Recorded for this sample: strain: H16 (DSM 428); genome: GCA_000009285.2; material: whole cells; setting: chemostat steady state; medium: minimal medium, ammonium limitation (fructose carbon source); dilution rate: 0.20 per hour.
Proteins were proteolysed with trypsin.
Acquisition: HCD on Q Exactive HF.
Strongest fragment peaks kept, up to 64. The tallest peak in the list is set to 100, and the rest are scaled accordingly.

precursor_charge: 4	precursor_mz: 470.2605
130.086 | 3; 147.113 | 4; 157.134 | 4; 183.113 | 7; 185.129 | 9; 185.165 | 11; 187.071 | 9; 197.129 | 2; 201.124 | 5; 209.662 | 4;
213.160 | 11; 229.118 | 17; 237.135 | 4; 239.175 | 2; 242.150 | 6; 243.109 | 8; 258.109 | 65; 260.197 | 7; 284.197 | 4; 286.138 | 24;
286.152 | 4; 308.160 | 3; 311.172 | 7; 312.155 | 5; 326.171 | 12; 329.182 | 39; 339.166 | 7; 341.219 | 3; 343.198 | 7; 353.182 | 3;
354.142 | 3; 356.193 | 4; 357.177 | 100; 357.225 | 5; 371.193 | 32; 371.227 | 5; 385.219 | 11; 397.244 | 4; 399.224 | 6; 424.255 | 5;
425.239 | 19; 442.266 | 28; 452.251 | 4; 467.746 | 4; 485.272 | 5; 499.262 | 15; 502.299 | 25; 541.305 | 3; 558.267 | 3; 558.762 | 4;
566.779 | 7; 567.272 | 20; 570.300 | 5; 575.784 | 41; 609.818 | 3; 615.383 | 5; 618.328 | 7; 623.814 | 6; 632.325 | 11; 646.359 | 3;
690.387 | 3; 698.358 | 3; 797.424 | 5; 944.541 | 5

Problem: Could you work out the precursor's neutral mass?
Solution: 1877.013 Da, the result of (m/z minus 1.00728) times 4.

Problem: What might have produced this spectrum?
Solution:
1. REVNAQVHTDLLNQLK (99%)

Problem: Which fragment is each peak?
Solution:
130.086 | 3 y1-NH3; 147.113 | 4 y1; 157.134 | 4 ?; 183.113 | 7 ?; 185.129 | 9 ?; 185.165 | 11 ?; 187.071 | 9 ?; 197.129 | 2 ?; 201.124 | 5 ?; 209.662 | 4 ?;
213.160 | 11 ?; 229.118 | 17 ?; 237.135 | 4 ?; 239.175 | 2 ?; 242.150 | 6 ?; 243.109 | 8 ?; 258.109 | 65 ?; 260.197 | 7 y2; 284.197 | 4 ?; 286.138 | 24 ?;
286.152 | 4 b2; 308.160 | 3 ?; 311.172 | 7 ?; 312.155 | 5 ?; 326.171 | 12 ?; 329.182 | 39 ?; 339.166 | 7 ?; 341.219 | 3 int. LLN; 343.198 | 7 ?; 353.182 | 3 ?;
354.142 | 3 int. HTD; 356.193 | 4 int. LNQ; 357.177 | 100 ?; 357.225 | 5 a3; 371.193 | 32 ?; 371.227 | 5 y3-NH3; 385.219 | 11 b3; 397.244 | 4 ?; 399.224 | 6 ?; 424.255 | 5 ?;
425.239 | 19 ?; 442.266 | 28 ?; 452.251 | 4 ?; 467.746 | 4 b8++; 485.272 | 5 y4-NH3; 499.262 | 15 b4; 502.299 | 25 y4; 541.305 | 3 y9++; 558.267 | 3 ?; 558.762 | 4 ?;
566.779 | 7 b10-H2O++; 567.272 | 20 b10-NH3++; 570.300 | 5 b5; 575.784 | 41 b10++; 609.818 | 3 ?; 615.383 | 5 y5; 618.328 | 7 ?; 623.814 | 6 b11-NH3++; 632.325 | 11 b11++; 646.359 | 3 y11-NH3++;
690.387 | 3 y12++; 698.358 | 3 b6; 797.424 | 5 b7; 944.541 | 5 y8

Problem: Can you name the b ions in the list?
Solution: b2, b3, b4, b5, b6, b7, b8, b10 and b11.

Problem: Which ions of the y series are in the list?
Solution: y1, y2, y4, y5, y8, y9 and y12.